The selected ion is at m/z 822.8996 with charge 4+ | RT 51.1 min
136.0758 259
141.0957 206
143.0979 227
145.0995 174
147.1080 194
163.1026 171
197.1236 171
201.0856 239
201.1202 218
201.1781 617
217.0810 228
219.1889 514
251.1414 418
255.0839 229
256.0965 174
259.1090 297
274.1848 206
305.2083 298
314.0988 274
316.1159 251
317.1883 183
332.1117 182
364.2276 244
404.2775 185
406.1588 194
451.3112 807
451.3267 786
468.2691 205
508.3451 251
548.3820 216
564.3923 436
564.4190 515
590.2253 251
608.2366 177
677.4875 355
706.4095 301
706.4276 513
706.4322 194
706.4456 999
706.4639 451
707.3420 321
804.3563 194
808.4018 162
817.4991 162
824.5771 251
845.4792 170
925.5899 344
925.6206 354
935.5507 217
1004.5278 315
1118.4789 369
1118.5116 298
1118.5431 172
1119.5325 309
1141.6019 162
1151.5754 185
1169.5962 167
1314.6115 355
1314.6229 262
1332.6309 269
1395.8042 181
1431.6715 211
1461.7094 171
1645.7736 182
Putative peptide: (+304.21)-YGFSEDDITVLIDTDDSYTQPTGK(+304.21)
Confidence: 90%
Modified residues: an iTRAQ 8-plex tag on the N-terminus and an iTRAQ 8-plex tag on K24 | Chemical formula: C131[13C]14H222N32[15N]2O52 | Error: -14.9 ppm | Cleavages seen: 8 of 23 | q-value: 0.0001 | Observed mass: 3287.569 Da | Order taken from the database: G2-D7, I8-T9, L11-Y18, T19-Q20, P21-T22
Peak identities:
* 136.0758 = imm. Y
* 305.2083 = cleaved tag
* 451.3112 = y1
* 468.2691 = b1
* 508.3451 = y2
* 706.4456 = y4
* 935.5507 = y6
* 1118.4789 = b7
* 1314.6115 = b9-H2O
* 1332.6309 = b9
* 1431.6715 = b10

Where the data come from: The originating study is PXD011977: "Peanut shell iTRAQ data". Taxonomy: Arachis hypogaea. The digesting enzyme was trypsin. The mass spectrometer used for acquisition was TripleTOF 5600.